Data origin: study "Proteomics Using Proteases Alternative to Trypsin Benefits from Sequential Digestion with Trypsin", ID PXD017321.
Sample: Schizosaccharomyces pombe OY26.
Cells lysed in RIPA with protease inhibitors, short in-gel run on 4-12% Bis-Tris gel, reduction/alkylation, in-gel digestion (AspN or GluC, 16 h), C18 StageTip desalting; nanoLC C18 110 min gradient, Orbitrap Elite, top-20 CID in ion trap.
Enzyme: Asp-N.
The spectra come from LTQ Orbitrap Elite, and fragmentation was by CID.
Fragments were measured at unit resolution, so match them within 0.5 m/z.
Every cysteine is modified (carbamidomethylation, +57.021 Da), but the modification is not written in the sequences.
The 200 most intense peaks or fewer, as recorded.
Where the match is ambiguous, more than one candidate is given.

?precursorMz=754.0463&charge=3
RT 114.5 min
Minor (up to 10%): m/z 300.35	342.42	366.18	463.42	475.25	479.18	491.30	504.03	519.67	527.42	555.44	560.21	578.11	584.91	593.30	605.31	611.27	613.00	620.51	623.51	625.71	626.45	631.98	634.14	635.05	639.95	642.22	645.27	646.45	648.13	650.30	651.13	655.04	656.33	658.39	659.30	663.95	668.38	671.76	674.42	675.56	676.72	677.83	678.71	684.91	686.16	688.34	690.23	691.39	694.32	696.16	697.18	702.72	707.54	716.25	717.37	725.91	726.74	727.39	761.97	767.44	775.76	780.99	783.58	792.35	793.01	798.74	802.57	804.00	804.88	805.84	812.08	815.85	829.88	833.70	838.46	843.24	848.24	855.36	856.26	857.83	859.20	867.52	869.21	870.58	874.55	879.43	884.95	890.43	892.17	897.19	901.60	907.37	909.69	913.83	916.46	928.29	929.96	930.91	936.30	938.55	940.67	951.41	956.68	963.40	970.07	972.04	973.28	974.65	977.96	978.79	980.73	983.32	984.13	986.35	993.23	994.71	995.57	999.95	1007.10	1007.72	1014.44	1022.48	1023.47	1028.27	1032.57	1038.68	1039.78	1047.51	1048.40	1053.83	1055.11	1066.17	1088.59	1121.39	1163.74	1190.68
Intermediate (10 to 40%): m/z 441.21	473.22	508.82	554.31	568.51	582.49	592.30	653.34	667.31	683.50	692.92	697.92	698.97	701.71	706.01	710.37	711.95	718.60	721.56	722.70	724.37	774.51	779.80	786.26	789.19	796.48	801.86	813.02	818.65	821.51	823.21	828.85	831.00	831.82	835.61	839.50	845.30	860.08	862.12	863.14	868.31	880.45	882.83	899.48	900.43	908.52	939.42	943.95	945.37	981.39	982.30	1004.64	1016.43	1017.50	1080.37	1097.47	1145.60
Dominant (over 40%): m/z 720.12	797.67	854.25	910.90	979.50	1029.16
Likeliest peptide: DAIYQVVRAFDDAEIIHVEG
Assignment confidence: 0.99
Next best: none
PTMs: none; Chemical formula: C101H154N26O33; Theoretical neutral mass: 2259.1172 Da; Error: -0.0 ppm; Matched intensity: 23%; Backbone bonds with an ion: 12 of 19; Source protein: Obg-like ATPase 1 (SPAC27E2.03c, O13998); Residues: 117-136; Protein's organism: Schizosaccharomyces pombe; Measured neutral mass: 2259.117 Da
Annotation:
b(16)^2 910.90
b(14)^2 797.67
b(15)^2 854.25
y(17)^2 981.39
b(10)^2 582.49
y(15)^2 835.61
b(9) 1016.43
y(7) 796.48
y(4) 441.21
y(5) 554.31
y(6) 667.31
y(10) 1097.47
b(8) 945.37
b(9) isotope 1017.50
y(16)^2 899.48
b(6) 690.23
b(11)^2 639.95
y(6) isotope 668.38
y(5) isotope 555.44